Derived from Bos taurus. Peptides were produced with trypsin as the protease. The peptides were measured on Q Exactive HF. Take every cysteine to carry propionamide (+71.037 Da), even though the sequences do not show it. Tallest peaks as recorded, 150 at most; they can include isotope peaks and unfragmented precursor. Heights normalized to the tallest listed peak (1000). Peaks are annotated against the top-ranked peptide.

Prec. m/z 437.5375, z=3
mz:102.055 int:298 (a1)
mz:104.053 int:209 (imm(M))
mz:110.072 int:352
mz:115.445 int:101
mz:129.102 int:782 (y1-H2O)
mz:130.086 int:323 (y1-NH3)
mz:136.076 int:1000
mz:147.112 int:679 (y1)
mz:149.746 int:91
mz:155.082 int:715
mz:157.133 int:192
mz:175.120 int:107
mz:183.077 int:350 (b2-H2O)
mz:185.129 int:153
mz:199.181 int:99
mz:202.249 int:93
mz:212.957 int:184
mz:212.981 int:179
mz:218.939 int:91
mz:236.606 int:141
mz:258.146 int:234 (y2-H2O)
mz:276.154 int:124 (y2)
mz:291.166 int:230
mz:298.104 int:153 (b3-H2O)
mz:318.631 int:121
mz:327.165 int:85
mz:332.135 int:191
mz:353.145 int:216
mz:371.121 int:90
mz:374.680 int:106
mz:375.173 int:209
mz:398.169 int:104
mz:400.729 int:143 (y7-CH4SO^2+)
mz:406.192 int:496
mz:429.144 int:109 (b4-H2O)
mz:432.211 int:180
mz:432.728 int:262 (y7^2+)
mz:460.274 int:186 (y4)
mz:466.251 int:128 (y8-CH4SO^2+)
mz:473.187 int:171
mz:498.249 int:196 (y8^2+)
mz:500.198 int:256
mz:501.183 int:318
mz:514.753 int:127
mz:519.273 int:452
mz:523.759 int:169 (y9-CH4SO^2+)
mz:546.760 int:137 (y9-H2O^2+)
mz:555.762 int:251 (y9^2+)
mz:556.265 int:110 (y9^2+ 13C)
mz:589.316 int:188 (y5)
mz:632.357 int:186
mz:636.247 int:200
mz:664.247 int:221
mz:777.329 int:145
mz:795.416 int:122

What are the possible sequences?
{"EADMM(+15.99)KEALEK": 0.98}

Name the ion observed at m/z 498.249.
You are looking at y8^2+ at m/z 498.249, which corresponds to the last 8 residues (MMKEALEK), charge 2+.

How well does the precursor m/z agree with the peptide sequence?
Taking 437.5371 as the calculated m/z, the error equals +1.0 ppm.

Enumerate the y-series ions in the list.
y1, y2, y4, y5, y7, y8 and y9.